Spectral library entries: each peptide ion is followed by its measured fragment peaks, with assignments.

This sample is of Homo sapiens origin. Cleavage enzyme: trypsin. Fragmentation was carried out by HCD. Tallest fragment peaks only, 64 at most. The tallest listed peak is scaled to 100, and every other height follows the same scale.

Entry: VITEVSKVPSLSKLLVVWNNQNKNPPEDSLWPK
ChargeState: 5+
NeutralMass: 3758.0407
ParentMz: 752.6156
MZ: [129.102,130.065,159.091,185.164,203.102,213.159,216.134,226.154,227.102,231.097,244.165,314.206,315.202,330.166,430.243,439.181,443.249,445.120,473.115,486.246,513.303,534.269,534.771,542.315,545.294,546.167,556.152,574.163,599.281,608.291,626.362,627.189,630.359,644.360,645.200,671.327,688.332,693.343,739.467,741.453,745.388,750.857,757.446,772.374,807.399,825.377,834.406,838.532,842.918,856.521,874.424,882.399,887.730,887.974,891.429,900.426,937.609,941.546,971.481,983.969,1015.459,1068.533,1182.576,1215.576]
intensity: [33,8,43,100,11,42,16,9,15,30,63,7,8,11,16,11,12,10,15,11,8,8,61,9,7,8,51,12,7,19,9,38,15,24,10,8,9,30,9,9,14,38,10,7,48,12,7,20,13,21,10,8,7,8,7,10,14,7,28,8,12,45,10,10]
assignment: ["y1-H2O",null,"Imm-W","a2","TE-CO internal","b2","SK internal","y2-H2O","PE internal","TE internal","y2","b3","VSK internal","TEV internal","y3","PPED internal","b4",null,null,"y8(2+)","PSLSK internal",null,"y9(2+)","b5",null,null,null,null,null,null,null,null,"y5",null,null,null,null,null,null,"b14(2+)","y6",null,"b7",null,null,null,null,null,null,null,"y7",null,null,null,null,null,null,null,"y8","y16(2+)",null,"y9","y10",null]
Chance of being right: 99%

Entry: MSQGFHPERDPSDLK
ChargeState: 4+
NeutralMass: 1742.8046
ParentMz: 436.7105
MZ: [102.056,104.054,105.067,110.072,120.081,129.103,130.087,136.076,143.082,146.064,147.113,181.061,191.086,199.072,201.124,216.099,219.081,242.187,249.124,260.198,273.120,285.136,300.120,315.035,324.147,338.091,342.157,399.173,409.546,409.876,425.194,446.555,453.191,466.569,467.706,475.221,475.712,498.233,503.250,503.580,520.581,527.738,528.772,538.266,544.751,557.246,559.312,569.750,597.301,624.774,625.269,635.294,650.774,668.290,677.297,682.296,699.346,700.359,797.346,839.383,928.440,934.406,1056.537,1138.497]
intensity: [8,99,32,68,65,74,38,16,7,23,78,18,23,9,6,25,9,11,9,100,11,8,8,7,16,7,17,12,8,9,11,11,11,6,13,7,6,18,10,15,11,6,39,8,5,8,33,16,16,16,37,7,18,7,37,7,39,8,61,13,6,8,18,10]
assignment: ["Imm-E","Imm-M",null,"Imm-H","Imm-F","y1-H2O","y1-NH3",null,null,null,"y1",null,"a2",null,null,"SQ internal","b2","y2-H2O",null,"y2","SQG internal","FH internal","DPS internal",null,null,null,"GFH internal",null,null,null,null,null,null,"y12(3+)",null,null,null,"PERD internal",null,null,null,null,"y9(2+)","y14(3+)",null,null,"y5",null,"y10(2+)",null,null,null,null,null,null,null,"y12(2+)",null,null,null,null,null,"y9",null]
Chance of being right: 99%

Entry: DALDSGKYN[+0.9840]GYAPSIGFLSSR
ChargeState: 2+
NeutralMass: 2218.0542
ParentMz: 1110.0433
MZ: [129.104,159.079,175.121,186.126,187.074,229.121,262.155,273.159,300.160,313.119,316.155,349.188,370.177,388.188,389.135,415.189,436.226,462.273,501.274,502.218,541.232,551.254,559.245,609.351,666.369,669.331,687.341,698.326,755.340,779.469,780.459,822.409,830.933,832.393,842.380,850.405,859.448,866.489,902.960,913.517,946.516,960.976,963.538,965.421,1017.523,1022.458,1034.578,1052.541,1101.042,1101.544,1185.525,1197.657,1238.560,1254.666,1256.640,1257.559,1312.790,1351.682,1368.725,1369.695,1514.759,1531.788,1532.760,1717.879]
intensity: [29,6,10,13,16,4,6,13,12,4,4,16,7,9,4,13,6,13,5,11,7,8,12,5,35,4,11,4,5,7,4,8,8,14,4,42,7,7,16,11,5,8,100,39,5,5,39,9,9,18,5,21,4,92,14,7,4,6,8,77,4,7,57,5]
assignment: [null,"a2","y1","GK internal","b2","LD internal","y2","SGK internal","b3",null,"LDS internal","y3",null,"DSGK internal",null,"b4","SGKY internal","y4",null,"b5","b6-H2O",null,"b6","y5","y6","b7-H2O","b7",null,null,null,null,"a8","y15(2+)","b8-H2O",null,"b8","y16(2+)","y8","y17(2+)",null,"y9-NH3",null,"y9",null,null,"b10","y10","y20(2+)","p-H2O(2+)","p-NH3(2+)","b11",null,"b12-H2O","y12",null,null,null,"y13-H2O",null,"y13","y14-H2O",null,"y14","y16"]
Chance of being right: 99%